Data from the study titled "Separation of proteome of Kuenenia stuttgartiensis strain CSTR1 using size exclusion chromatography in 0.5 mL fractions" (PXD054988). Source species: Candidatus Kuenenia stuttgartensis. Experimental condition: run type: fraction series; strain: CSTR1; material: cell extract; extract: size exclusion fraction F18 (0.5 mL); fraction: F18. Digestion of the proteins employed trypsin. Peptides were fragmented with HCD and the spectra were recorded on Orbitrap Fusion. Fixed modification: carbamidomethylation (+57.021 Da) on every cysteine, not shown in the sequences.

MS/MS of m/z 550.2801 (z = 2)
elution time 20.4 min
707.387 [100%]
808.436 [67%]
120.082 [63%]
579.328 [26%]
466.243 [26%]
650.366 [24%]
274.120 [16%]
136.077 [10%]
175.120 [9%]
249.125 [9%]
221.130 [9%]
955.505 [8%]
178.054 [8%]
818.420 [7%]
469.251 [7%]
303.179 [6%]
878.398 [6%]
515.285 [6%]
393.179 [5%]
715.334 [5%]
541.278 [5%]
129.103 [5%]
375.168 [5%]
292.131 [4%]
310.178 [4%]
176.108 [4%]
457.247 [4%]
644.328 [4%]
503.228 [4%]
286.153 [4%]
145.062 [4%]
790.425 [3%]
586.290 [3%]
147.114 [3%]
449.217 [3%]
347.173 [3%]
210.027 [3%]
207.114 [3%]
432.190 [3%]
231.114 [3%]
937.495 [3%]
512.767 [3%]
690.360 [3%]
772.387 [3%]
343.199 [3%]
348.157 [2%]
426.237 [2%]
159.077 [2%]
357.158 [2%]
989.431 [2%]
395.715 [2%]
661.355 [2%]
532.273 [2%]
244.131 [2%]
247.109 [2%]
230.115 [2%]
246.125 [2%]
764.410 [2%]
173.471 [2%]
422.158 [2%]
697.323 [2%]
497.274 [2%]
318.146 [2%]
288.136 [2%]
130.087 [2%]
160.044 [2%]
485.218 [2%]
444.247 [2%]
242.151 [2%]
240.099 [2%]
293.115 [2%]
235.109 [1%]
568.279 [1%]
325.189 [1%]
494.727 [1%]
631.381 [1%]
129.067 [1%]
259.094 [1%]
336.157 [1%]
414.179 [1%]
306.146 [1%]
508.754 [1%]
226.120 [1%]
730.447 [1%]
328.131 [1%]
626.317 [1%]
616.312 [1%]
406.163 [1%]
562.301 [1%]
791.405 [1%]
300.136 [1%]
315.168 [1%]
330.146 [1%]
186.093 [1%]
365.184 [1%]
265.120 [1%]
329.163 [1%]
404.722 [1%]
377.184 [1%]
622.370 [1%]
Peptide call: GSFTGALYQR
Est. probability: 99%
PTMs: none | Calculated monoisotopic mass: 1098.5458 Da | Precursor mass error: -0.1 ppm | Share of listed intensity explained: 78% | Bonds covered: 8 of 9 | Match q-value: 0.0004 | Order not shown by the fragments: G1-S2
Interpreted peaks: {"120.082": "immonium F", "129.067": "int(GA)", "136.077": "immonium Y", "145.062": "b2", "159.077": "int(TG)", "175.120": "y1", "207.114": "int(SF-CO)", "221.130": "int(FT-CO)", "230.115": "int(TGA)", "231.114": "int(FT-H2O)", "235.109": "int(SF)", "242.151": "int(GAL)", "249.125": "int(FT)", "274.120": "b3-H2O", "286.153": "y2-NH3", "288.136": "int(FTG-H2O)", "292.131": "b3", "303.179": "y2", "306.146": "int(FTG)", "318.146": "int(SFT-H2O)", "336.157": "int(SFT)", "343.199": "int(TGAL)", "365.184": "a4", "375.168": "b4-H2O", "377.184": "int(FTGA)", "393.179": "b4", "395.715": "y7-H2O 2+", "404.722": "y7 2+", "432.190": "b5-H2O", "449.217": "y3-NH3", "466.243": "y3", "469.251": "y8-H2O 2+", "503.228": "b6-H2O", "512.767": "y9-H2O 2+", "541.278": "prec-H2O 2+", "562.301": "y4-NH3", "579.328": "y4", "616.312": "b7-H2O", "650.366": "y5", "690.360": "y6-NH3", "707.387": "y6", "790.425": "y7-H2O", "791.405": "y7-NH3", "808.436": "y7", "937.495": "y8-H2O", "955.505": "y8"}